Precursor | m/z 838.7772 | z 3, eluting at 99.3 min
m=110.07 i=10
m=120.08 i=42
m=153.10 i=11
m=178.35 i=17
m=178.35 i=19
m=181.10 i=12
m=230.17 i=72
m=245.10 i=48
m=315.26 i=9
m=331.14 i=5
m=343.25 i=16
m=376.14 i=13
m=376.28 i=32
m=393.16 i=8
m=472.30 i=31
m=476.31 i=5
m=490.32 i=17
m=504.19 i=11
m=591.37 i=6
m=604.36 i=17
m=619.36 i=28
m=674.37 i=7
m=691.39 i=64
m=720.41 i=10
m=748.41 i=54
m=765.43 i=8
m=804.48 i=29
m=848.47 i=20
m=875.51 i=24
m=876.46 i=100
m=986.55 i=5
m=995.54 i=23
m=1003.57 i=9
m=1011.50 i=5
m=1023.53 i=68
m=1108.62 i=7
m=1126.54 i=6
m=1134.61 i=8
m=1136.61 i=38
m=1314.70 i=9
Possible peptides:
1. [TMT6plex]-IEFEQFLPM[Oxidation]MQAISNNK[TMT6plex]	fairly confident, 90%
2. [TMT6plex]-IEFEQFLPMM[Oxidation]QAISNNK[TMT6plex]	doubtful, 10%
The peaks do not settle the modification site.
Modified residues: a TMT 6/10/11-plex tag on the N-terminus, oxidation on M9 and a TMT 6/10/11-plex tag on K17 | Molecular formula: C107[13C]8H182N24[15N]2O32S2 | Precursor error: +1.3 ppm | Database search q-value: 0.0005 | Stretches of unproven order: P8-M9
What each peak is under the best match: 120.08 (F immonium), 230.17 (tag ion), 245.10 (int PM[Oxidation]), 315.26 (a1), 331.14 (int MQA), 343.25 (b1), 376.14 (int PM[Oxidation]M), 376.28 (y1), 472.30 (b2), 490.32 (y2), 504.19 (int PM[Oxidation]MQ), 591.37 (a3), 604.36 (y3), 619.36 (b3), 674.37 (y4-17), 691.39 (y4), 720.41 (a4), 748.41 (b4), 804.48 (y5), 848.47 (a5), 875.51 (y6), 876.46 (b5), 986.55 (y7-17), 995.54 (a6), 1003.57 (y7), 1023.53 (b6), 1108.62 (a7), 1134.61 (y8), 1136.61 (b7), 1314.70 (y10-64)

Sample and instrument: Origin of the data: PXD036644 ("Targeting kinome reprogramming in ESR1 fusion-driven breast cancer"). Species in the dataset: Homo sapiens and Mus musculus. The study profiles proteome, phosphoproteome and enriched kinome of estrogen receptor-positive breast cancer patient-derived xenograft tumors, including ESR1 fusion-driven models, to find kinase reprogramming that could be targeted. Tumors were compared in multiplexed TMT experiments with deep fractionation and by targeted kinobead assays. Cryo-pulverized tumors lysed in 8M urea, LysC/trypsin digested, TMT11 labelled, high-pH RP fractionated (96 to 25 fractions); Fe-NTA phosphopeptide enrichment; Easy-nLC 1200 with Orbitrap Fusion Lumos, HCD. Sample conditions: material: patient-derived xenograft tumor; clinical group: ER-positive breast cancer; fraction: 05. Peptides were generated by digestion with trypsin. Acquired with HCD fragmentation.